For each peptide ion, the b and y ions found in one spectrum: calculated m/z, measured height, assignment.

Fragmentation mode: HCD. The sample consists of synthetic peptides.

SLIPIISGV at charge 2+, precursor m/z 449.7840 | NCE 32
118.086 50 y1
175.108 85 y2
201.123 100 b2
262.140 35 y3
375.224 21 y4
411.260 43 b4
524.344 27 b5
585.361 26 y6

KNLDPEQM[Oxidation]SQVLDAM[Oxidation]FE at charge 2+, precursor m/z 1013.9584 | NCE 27
148.060 13 y1
295.129 37 y2
356.229 13 b3
442.164 67 y3
471.256 100 b4
513.201 19 y4
594.272 18 b10++
628.228 17 y5
643.806 37 b11++
697.352 26 b6
700.348 11 b12++
741.312 32 y6
757.861 49 b13++
793.380 81 b14++
825.410 19 b7
840.381 13 y7
866.898 75 b15++
972.445 14 b8
1187.536 16 b10
1286.604 36 b11
1399.689 25 b12

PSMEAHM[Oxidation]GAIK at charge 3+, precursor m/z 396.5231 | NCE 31
147.113 100 y1
185.092 40 b2
260.197 20 y2
316.133 8 b3
327.139 34 b6++
331.234 7 y3
336.679 15 y6++
372.197 20 y7++
388.255 30 y4
400.657 14 b7++
429.168 43 b8++
436.718 13 y8++
445.175 15 b4
464.686 25 b9++
502.239 25 y9++
516.212 8 b5
535.291 30 y5
545.755 41 y10++
653.271 6 b6
672.350 23 y6
743.387 25 y7
872.429 30 y8
928.365 13 b9

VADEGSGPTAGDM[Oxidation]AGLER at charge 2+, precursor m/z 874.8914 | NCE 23
171.113 4 b2
175.119 12 y1
286.140 9 b3
304.162 15 y2
415.182 17 b4
417.246 4 y3
472.204 12 b5
474.267 16 y4
545.304 10 y5
559.236 23 b6
567.266 5 y11++
595.777 8 y12++
616.257 25 b7
639.293 5 y13++
667.804 20 y14++
692.340 13 y6
713.310 1 b8
732.325 25 y15++
789.839 43 y16++
807.367 9 y7
814.358 15 b9
825.357 12 y17++
864.388 100 y8
885.395 37 b10
935.425 32 y9
942.416 5 b11
1036.473 5 y10
1057.443 7 b12
1133.526 59 y11
1190.547 49 y12
1204.479 3 b13
1275.516 5 b14
1277.579 20 y13
1332.537 2 b15
1334.600 24 y14
1445.621 4 b16
1463.643 1 y15
1574.664 3 b17
1578.670 1 y16

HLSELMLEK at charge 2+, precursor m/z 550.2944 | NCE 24
147.113 18 y1
251.150 65 b2
276.155 12 y2
338.182 3 b3
356.178 1 b6++
389.239 6 y3
412.720 2 b7++
467.225 3 b4
520.280 3 y4
580.309 7 b5
633.364 4 y5
711.349 16 b6
762.407 4 y6
824.433 13 b7
849.439 100 y7
953.476 17 b8
962.523 35 y8

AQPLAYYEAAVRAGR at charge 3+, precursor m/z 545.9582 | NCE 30
175.119 1 y1
200.103 12 b2
303.178 1 y3
350.714 2 y7++
415.236 1 y8++
496.767 4 y9++
578.299 9 y10++
613.817 34 y11++
644.340 1 b6
670.359 12 y12++
700.421 1 y7
718.886 100 y13++
829.464 1 y8
992.527 1 y9

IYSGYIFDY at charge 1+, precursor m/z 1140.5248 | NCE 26
182.081 2 y1
277.155 12 b2
297.108 7 y2
364.187 3 b3
421.208 61 b4
444.177 16 y3
557.261 11 y4
584.271 100 b5
697.356 57 b6
720.324 4 y5
777.345 3 y6
844.424 18 b7
864.377 10 y7
959.451 24 b8
1027.441 4 y8

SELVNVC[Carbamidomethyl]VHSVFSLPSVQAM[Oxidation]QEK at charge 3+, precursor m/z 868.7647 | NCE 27
147.113 4 y1
217.082 26 b2
276.128 6 y4++
330.166 27 b3
429.234 10 b4
517.253 62 y9++
543.277 4 b5
563.271 3 b10++
573.795 6 y10++
612.806 12 b11++
622.286 9 y5
642.346 5 b6
729.856 7 b13++
750.345 12 y6
849.413 6 y7
852.425 7 y15++
936.445 7 y8
981.974 8 y17++
1031.508 7 y18++
1033.498 100 y9
1088.530 25 y19++
1125.536 5 b10
1138.064 13 y20++
1146.582 14 y10
1194.606 7 y21++
1224.604 8 b11
1233.614 7 y11
1380.683 7 y12
1458.705 5 b13
1571.789 8 b14